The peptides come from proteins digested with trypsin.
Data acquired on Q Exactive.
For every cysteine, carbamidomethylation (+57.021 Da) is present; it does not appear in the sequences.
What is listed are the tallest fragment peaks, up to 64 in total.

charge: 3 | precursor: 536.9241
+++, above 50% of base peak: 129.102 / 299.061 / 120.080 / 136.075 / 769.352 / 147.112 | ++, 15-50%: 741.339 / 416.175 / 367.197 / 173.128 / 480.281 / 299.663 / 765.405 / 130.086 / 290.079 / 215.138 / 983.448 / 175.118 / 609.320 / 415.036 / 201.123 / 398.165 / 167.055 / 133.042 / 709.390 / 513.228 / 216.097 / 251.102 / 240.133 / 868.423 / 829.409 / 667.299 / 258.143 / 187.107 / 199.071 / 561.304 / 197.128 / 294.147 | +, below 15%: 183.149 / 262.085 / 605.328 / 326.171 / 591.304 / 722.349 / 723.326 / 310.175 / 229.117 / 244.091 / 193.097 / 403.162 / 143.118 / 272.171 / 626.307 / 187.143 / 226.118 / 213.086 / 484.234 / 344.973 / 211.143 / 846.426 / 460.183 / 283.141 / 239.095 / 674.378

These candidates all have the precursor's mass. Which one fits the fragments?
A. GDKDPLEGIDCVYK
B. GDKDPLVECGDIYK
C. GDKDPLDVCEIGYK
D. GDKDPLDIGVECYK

Option C.

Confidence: near certain, 99%
Matched peaks:
y1-H2O: 129.102
y1-NH3: 130.086
C(cam) immonium: 133.042
Y immonium: 136.075
y1: 147.112
b3-H2O: 283.141
y2: 310.175
int DPL: 326.171
y3: 367.197
b4-H2O: 398.165
int CEI: 403.162
b4: 416.175
int CEIG: 460.183
y4: 480.281
b5: 513.228
y5: 609.320
b6: 626.307
b7-H2O: 723.326
b7: 741.339
y6: 769.352
y7: 868.423
y8: 983.448